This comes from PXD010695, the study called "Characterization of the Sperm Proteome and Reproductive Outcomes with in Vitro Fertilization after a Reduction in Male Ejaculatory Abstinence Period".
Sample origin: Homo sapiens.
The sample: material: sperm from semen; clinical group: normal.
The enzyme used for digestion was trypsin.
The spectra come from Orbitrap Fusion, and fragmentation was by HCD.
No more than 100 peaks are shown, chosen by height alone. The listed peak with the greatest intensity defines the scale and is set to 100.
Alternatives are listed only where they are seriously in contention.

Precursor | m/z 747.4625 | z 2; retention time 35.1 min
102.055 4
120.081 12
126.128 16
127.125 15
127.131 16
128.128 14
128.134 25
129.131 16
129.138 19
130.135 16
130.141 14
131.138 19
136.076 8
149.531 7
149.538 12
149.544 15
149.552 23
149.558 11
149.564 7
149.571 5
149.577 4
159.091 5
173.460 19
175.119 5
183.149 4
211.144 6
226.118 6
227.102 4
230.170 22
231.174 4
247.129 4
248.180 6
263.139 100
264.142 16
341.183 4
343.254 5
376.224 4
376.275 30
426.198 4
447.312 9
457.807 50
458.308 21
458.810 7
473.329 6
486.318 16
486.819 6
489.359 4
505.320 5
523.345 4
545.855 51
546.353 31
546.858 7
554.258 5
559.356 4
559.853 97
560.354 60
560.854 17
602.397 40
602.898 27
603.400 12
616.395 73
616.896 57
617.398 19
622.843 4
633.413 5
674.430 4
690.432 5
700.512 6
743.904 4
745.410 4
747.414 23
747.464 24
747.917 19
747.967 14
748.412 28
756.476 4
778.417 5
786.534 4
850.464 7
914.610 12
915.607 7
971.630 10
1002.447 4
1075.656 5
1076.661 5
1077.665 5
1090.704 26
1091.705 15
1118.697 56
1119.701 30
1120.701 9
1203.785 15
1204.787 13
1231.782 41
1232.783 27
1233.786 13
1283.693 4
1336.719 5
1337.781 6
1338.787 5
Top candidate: [+229.1629]-LK[+229.1629]VDGFLPF
Probability: 99%
Modified residues: a TMT 6/10/11-plex tag on the N-terminus and a TMT 6/10/11-plex tag on K2 | Formula: C68[13C]8H118N12[15N]2O16 | Calculated monoisotopic mass: 1492.9059 Da | Precursor error: +3.0 ppm | Explained intensity: 67% | Species: Homo sapiens | Measured neutral mass: 1492.910 Da
Assigned peaks:
* 263.139 = y2
* 376.224 = y3
* 343.254 = b1
* 700.512 = b2
* 914.610 = b4
* 457.807 = b4 2+
* 971.630 = b5
* 486.318 = b5 2+
* 1118.697 = b6
* 559.853 = b6 2+
* 1231.782 = b7
* 616.395 = b7 2+
* 1090.704 = a6
* 1203.785 = a7
* 747.464 = p 2+
* 183.149 = int LP-CO
* 211.144 = int LP
* 120.081 = imm. F
* 230.170 = intact tag
* 126.128 = tag reporter
* 127.125 = tag reporter
* 127.131 = tag reporter
* 128.128 = tag reporter
* 128.134 = tag reporter
* 129.131 = tag reporter
* 129.138 = tag reporter
* 130.135 = tag reporter
* 130.141 = tag reporter
* 131.138 = tag reporter
* 231.174 = intact tag iso1
* 264.142 = y2 iso1
* 458.308 = b4 2+ iso1
* 458.810 = b4 2+ iso2
* 486.819 = b5 2+ iso1
* 560.354 = b6 2+ iso1
* 560.854 = b6 2+ iso2
* 616.896 = b7 2+ iso1
* 617.398 = b7 2+ iso2
* 747.967 = p 2+ iso1
* 915.607 = b4 iso1
* 1091.705 = a6 iso1
* 1119.701 = b6 iso1
* 1120.701 = b6 iso2
* 1204.787 = a7 iso1
* 1232.783 = b7 iso1
* 1233.786 = b7 iso2